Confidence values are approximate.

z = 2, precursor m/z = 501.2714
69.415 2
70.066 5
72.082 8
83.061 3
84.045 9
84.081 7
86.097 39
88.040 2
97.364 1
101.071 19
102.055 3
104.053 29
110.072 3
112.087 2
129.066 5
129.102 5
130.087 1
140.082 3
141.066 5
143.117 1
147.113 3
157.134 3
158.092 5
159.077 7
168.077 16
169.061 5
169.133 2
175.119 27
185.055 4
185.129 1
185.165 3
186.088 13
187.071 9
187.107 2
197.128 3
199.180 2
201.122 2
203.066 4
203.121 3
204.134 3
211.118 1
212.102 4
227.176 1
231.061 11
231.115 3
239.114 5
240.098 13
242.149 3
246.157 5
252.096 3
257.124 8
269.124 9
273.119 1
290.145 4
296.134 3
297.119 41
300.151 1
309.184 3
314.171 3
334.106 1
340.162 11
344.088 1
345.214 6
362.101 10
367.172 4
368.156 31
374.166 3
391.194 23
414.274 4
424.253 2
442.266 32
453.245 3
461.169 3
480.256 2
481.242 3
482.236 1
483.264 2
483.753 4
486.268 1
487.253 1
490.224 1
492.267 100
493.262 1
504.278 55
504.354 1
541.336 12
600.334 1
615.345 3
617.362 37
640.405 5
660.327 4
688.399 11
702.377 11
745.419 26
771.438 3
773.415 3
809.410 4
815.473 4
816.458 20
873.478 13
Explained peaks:
  84.045 Q-NH3 immonium
  86.097 L/I immonium
  88.040 D immonium
  101.071 a1
  112.087 R-NH3 immonium
  129.066 GA internal
  157.134 AI-CO internal
  158.092 a2
  168.077 b2-H2O
  169.061 b2-NH3
  175.119 y1
  185.129 AI internal
  186.088 b2
  199.180 IL-CO internal
  227.176 IL internal
  239.114 b3-H2O
  240.098 b3-NH3
  242.149 GAI internal
  257.124 b3
  273.119 y2-NH3
  290.145 y2
  296.134 b4-H2O
  297.119 b4-NH3
  309.184 y5 2+
  367.172 b5-H2O
  368.156 b5-NH3
  374.166 y3-NH3
  391.194 y3
  480.256 b6-H2O
  481.242 b6-NH3
  486.268 y4-H2O
  487.253 y4-NH3
  492.267 parent-H2O 2+
  504.278 y4
  600.334 y5-NH3
  617.362 y5
  688.399 y6
  745.419 y7
  809.410 b9-H2O
  816.458 y8
  873.478 y9
Sequence: QGAGAILTDR (0.99)
Modified residues: none
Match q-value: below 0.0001
Taxon: Paracoccus denitrificans
Neutral mass: 1000.528 Da
Stretches of unproven order: none
Another precursor seems to contribute: DDMVVPPTK [z=2] - y1 147.113, b2 231.061, y3 345.214, b3 362.101, y4 442.266, b4 461.169, y5 541.336, y6 640.405, y7 771.438

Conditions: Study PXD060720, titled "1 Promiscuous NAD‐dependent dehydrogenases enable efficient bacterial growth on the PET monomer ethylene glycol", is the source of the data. The sample analysed here came from Paracoccus denitrificans SD1. Experimental condition: material: cells. Proteolysis was carried out with trypsin. Setup: Orbitrap Exploris 480, HCD.